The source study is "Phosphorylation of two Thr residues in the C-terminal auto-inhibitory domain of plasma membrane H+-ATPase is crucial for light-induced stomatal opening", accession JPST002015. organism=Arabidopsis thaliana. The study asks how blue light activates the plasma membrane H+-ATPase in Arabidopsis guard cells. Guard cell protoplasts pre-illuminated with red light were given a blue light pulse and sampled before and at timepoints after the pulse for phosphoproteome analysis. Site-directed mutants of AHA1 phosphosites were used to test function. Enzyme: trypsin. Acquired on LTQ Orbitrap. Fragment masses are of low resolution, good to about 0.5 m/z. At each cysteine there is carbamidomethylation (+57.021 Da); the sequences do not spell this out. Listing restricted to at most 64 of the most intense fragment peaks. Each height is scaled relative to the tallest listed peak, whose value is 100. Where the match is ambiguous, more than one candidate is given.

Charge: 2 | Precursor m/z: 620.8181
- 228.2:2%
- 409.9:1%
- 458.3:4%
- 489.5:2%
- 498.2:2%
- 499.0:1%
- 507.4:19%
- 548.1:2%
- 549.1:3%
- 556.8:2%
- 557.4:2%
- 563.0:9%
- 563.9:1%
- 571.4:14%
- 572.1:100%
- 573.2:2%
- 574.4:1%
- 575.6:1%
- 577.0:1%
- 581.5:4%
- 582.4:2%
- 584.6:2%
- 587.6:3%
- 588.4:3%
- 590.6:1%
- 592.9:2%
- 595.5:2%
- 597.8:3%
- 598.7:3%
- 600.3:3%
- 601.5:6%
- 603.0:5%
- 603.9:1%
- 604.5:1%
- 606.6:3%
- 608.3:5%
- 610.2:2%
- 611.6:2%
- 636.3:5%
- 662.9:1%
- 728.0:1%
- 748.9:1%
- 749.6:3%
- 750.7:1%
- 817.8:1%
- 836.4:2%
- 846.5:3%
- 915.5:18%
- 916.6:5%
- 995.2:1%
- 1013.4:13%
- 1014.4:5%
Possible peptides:
- KVPS(ph)LSSLSSR (98%)
PTMs: phosphorylation on S4
Intensity explained: 61%
Bonds covered: 5 of 10
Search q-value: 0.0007
Observed mass: 1239.622 Da
Peak annotations:
ion	m/z
parent-H3PO4^2	572.1
b5-H3PO4 or y9^2	507.4
y9-H3PO4	915.5
y9	1013.4
y6	636.3
y9-H3PO4^2	458.3
y7	749.6
y5	549.1
b2	228.2
y10^2	556.8
y7 M+1	750.7